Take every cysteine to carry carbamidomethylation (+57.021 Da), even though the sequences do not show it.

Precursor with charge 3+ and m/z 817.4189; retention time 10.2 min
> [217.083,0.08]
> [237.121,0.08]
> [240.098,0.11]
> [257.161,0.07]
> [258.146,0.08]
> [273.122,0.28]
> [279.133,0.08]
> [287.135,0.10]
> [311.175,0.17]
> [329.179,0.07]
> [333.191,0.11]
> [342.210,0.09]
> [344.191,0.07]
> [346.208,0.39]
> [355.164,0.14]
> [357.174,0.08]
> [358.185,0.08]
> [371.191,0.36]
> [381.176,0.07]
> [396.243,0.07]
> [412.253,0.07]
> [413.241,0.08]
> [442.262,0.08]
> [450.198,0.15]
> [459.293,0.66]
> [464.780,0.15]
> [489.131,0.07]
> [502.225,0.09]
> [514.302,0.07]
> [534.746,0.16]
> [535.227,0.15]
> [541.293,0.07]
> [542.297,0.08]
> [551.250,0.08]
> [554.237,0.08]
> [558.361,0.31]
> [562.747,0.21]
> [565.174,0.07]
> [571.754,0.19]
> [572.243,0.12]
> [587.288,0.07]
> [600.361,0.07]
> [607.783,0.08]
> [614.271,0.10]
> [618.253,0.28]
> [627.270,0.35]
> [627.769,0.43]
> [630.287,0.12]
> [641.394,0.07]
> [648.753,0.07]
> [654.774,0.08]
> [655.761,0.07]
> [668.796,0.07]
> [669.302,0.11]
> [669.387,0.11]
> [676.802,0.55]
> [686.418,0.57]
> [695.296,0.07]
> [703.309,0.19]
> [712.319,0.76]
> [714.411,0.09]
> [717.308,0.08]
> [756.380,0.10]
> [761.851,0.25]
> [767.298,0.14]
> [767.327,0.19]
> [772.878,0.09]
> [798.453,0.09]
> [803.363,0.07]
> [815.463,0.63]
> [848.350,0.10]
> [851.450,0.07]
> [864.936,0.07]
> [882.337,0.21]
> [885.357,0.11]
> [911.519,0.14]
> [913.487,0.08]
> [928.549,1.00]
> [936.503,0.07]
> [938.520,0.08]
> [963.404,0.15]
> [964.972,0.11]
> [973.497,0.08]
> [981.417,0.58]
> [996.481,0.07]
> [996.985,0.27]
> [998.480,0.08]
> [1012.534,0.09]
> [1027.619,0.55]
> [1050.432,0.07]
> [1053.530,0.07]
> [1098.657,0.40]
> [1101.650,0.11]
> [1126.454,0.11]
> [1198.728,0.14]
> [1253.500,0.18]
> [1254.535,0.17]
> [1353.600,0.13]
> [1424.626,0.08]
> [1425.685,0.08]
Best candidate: YTGQTDTDVSGQVAVLEQVIAQK
Conf.: almost certain, 99%
Chemical formula: C105H172N28O39
Theoretical neutral mass: 2449.2336 Da
Intensity explained: 46%
Bond coverage: 13 of 22
Protein: Periplasmic binding protein/LacI transcriptional regulator (Cthe_0393, A3DCF2)
Protein positions: 74-96
Species: Acetivibrio thermocellus
Neutral mass: 2449.235 Da
Order not shown by the fragments: Y1-Q4, D6-T7, S10-V13, A21-K23
What each peak is: 346.21 [y3] | 459.29 [y4] | 558.36 [y5] | 686.42 [y6] | 815.46 [y7] | 928.55 [y8] | 464.78 [y8^2+] | 1027.62 [y9] | 514.30 [y9^2+] | 1098.66 [y10] | 450.20 [b4] | 551.25 [b5] | 767.33 [b7] | 882.34 [b8] | 981.42 [b9] | 257.16 [y2-H2O] | 258.15 [y2-NH3] | 329.18 [y3-NH3] | 442.26 [y4-NH3] | 669.39 [y6-NH3] | 911.52 [y8-NH3] | 963.40 [b9-H2O] | 1050.43 [b10-H2O] | 237.12 [a2] | 273.12 [int(SGQ)] | 287.14 [int(TGQ)] | 371.19 [int(LEQ)] | 412.25 [int(QVIA)] | 413.24 [int(AVLE)]

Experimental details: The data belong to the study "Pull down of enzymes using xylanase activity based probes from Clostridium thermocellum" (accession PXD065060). The sample was prepared from Acetivibrio thermocellus DSM 2360. Activity-based probe pull-down of xylanases from Clostridium thermocellum secretome grown on cellobiose. Secretomes were reacted with biotinylated probes 1-6-Bio or DMSO control, enriched on streptavidin beads and analysed by quantitative proteomics. Experimental condition: strain: DSM 2360; material: secretome; medium: MTC medium with cellobiose. Proteins were subjected to digestion with trypsin. The mass spectrometer used for acquisition was timsTOF HT.